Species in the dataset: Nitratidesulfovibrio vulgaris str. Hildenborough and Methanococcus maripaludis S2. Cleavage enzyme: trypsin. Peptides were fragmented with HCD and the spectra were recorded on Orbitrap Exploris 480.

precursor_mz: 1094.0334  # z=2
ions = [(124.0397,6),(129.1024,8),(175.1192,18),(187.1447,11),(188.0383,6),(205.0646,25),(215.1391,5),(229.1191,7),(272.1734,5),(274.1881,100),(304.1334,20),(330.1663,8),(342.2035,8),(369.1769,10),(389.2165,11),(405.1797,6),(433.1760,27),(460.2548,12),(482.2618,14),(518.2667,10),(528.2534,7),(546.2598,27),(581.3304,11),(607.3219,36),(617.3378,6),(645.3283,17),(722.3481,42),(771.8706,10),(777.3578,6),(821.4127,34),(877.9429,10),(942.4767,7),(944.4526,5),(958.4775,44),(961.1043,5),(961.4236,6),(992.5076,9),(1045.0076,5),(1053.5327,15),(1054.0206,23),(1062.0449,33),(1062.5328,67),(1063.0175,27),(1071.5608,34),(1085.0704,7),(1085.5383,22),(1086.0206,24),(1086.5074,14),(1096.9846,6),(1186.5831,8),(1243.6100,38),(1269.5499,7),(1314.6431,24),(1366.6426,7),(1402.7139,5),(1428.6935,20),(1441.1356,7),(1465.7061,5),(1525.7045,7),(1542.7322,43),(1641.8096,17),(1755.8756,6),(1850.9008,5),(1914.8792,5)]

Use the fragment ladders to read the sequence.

For precursor m/z 1094.0334 and charge 2+: neutral mass 2186.052 Da.

y-ion ladder, read starting at the C-terminus, from H2O plus a proton (19.018):
y1 175.1192: +156.1014 = R
y2 274.1881: +99.0689 = V
y3 389.2165: +115.0284 = D
y4 460.2548: +71.0383 = A
y5 607.3219: +147.0671 = F
y6 722.3481: +115.0262 = D
y7 821.4127: +99.0646 = V
y8 958.4775: +137.0648 = H
y9 1071.5608: +113.0833 = L/I
y10 1186.5831: +115.0223 = D
y11 1243.6100: +57.0269 = G
y12 1314.6431: +71.0331 = A
y13 1428.6935: +114.0504 = N
y14 1542.7322: +114.0387 = N
y15 1641.8096: +99.0774 = V
From the last y ion to the intact peptide (MH+): 545.25 = an unread stretch

From the N-terminus, the b series, with one proton (1.007) as its origin:
b2 205.0646: +204.0573 = a gap (could be C + T, or G + M(+15.99), in either order)
b3 304.1334: +99.0688 = V
b4 433.1760: +129.0426 = E
b5 546.2598: +113.0838 = L/I
b6 645.3283: +99.0685 = V
b 944.4526: +299.1243 = an unread stretch
b 1366.6426: +422.1900 = an unread stretch
b 1465.7061: +99.0635 = V

Sequence with mass gaps: [204.0573]VELVNNAGDLHVDFADVR. Leu and Ile weigh the same, so both are written L.

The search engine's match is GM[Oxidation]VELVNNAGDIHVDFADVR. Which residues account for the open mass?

Gap 204.0573 -> GM[Oxidation] (204.057)
Total: 2186.043 Da calculated, 2186.052 Da from the precursor.

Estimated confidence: near certain
Identified fragments: [(175.1192, "y1"), (205.0646, "b2"), (229.1191, "internal-VE"), (274.1881, "y2"), (304.1334, "b3"), (342.2035, "internal-VEL"), (369.1769, "b4-CH4SO"), (389.2165, "y3"), (405.1797, "a4"), (433.1760, "b4"), (460.2548, "y4"), (482.2618, "b5-CH4SO"), (518.2667, "a5"), (528.2534, "b5-H2O"), (546.2598, "b5"), (581.3304, "b6-CH4SO"), (607.3219, "y5"), (617.3378, "a6"), (645.3283, "b6"), (722.3481, "y6"), (771.8706, "y14++"), (821.4127, "y7"), (877.9429, "y16++"), (942.4767, "y17++"), (944.4526, "b9"), (958.4775, "y8"), (1071.5608, "y9"), (1186.5831, "y10"), (1243.6100, "y11"), (1314.6431, "y12"), (1366.6426, "b13"), (1428.6935, "y13"), (1465.7061, "b14"), (1525.7045, "y14-NH3"), (1542.7322, "y14"), (1641.8096, "y15")]